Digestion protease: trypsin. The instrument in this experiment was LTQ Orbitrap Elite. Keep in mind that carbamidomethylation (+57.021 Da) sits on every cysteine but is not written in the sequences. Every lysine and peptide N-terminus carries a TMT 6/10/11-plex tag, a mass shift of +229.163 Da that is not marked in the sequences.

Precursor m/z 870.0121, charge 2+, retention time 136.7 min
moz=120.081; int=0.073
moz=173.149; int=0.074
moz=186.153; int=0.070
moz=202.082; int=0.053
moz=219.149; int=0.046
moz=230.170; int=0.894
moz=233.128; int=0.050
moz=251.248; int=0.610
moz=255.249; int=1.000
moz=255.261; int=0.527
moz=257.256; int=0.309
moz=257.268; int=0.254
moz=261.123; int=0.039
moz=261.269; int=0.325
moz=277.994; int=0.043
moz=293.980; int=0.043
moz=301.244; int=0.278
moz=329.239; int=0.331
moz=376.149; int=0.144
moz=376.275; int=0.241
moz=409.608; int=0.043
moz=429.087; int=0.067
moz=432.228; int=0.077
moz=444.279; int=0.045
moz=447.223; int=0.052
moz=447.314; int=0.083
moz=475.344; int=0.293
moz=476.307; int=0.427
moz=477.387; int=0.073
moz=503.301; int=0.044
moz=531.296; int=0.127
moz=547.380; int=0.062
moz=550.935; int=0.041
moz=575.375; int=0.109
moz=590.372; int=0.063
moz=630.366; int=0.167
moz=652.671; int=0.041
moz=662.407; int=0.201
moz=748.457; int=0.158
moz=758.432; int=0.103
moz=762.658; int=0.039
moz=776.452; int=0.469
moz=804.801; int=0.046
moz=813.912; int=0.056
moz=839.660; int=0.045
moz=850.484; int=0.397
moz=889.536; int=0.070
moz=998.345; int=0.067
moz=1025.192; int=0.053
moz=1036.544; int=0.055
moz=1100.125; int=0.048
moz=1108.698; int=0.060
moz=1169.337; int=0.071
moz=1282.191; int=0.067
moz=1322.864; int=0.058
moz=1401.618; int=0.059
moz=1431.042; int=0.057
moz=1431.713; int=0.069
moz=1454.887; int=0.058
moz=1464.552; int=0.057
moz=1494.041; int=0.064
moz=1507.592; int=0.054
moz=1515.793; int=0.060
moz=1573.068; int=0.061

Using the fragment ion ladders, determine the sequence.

The precursor at m/z 870.0121, charge 2+, has a neutral mass of 1738.010 Da.

y fragments, read from the C-terminus, starting with one water and one proton (19.018):
y1 376.275: +357.257 = K(+229.16)
y2 475.344: +99.069 = V
y3 590.372: +115.028 = D
y5 850.484: +260.112 = a gap consistent with L/I + M(+15.99), or P + Y
From the final y ion to the whole peptide (MH+): 888.53 = residues not identified by this step

Here is the b series, read from the N-terminus and starting from a proton (1.007):
b1 329.239: +328.232 = V with the terminal +229.16
b2 476.307: +147.068 = F
b3 575.375: +99.068 = V
b4 662.407: +87.032 = S
b5 776.452: +114.045 = N
b6 889.536: +113.084 = L/I

Result: VFVSNL<260.112>DVK, incomplete where a mass is shown. L = Leu or Ile.

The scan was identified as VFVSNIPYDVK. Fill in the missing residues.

Gap 260.112 -> PY (260.116)
The whole peptide comes to 1738.007 Da, against 1738.010 measured.

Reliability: 0.99
Peak assignments: 230.170 = intact tag, 776.452 = b5, 476.307 = b2, 850.484 = y5, 329.239 = b1, 475.344 = y2, 301.244 = a1, 376.275 = y1, 662.407 = b4, 748.457 = a5, 376.149 = int(PYD), 575.375 = b3, 120.081 = imm. F, 889.536 = b6, 590.372 = y3, 547.380 = a3